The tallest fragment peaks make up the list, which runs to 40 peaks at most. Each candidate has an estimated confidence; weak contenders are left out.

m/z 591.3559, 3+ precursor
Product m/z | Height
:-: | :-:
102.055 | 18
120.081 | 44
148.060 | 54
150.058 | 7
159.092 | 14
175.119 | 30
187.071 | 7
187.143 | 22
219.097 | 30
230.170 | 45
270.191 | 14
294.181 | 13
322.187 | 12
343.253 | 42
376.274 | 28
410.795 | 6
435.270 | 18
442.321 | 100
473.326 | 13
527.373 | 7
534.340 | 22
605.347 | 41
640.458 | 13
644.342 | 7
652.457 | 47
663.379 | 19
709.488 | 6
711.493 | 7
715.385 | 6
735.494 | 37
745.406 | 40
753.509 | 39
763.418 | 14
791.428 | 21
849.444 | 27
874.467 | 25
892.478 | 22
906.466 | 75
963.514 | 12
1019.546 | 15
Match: [TMT6plex]-LVPLTLGGEEVLFR
Certainty: high
Calculated monoisotopic mass: 1771.0447 Da
Precursor error: +0.7 ppm
Explained intensity: 59%
Neutral mass: 1771.046 Da
Stretches of unproven order: P3-L4, G8-E9
Ion assignments:
102.06 E immonium
120.08 F immonium
175.12 y1
187.07 int. GE
230.17 whole tag
322.19 y2
343.25 b1
435.27 y3
442.32 b2
534.34 y4
652.46 b4
663.38 y5
735.49 b5-H2O
753.51 b5
849.44 y7
906.47 y8
1019.55 y9

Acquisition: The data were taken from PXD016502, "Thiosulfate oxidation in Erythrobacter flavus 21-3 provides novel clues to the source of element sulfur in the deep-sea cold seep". Source species: Qipengyuania flava. Experimental condition: strain: 21-3; genome: CP032228; material: cells; genotype: wild type; medium: 2216E marine broth in artificial seawater. Digestion protease: trypsin. The spectra come from Q Exactive Plus, and fragmentation was by HCD.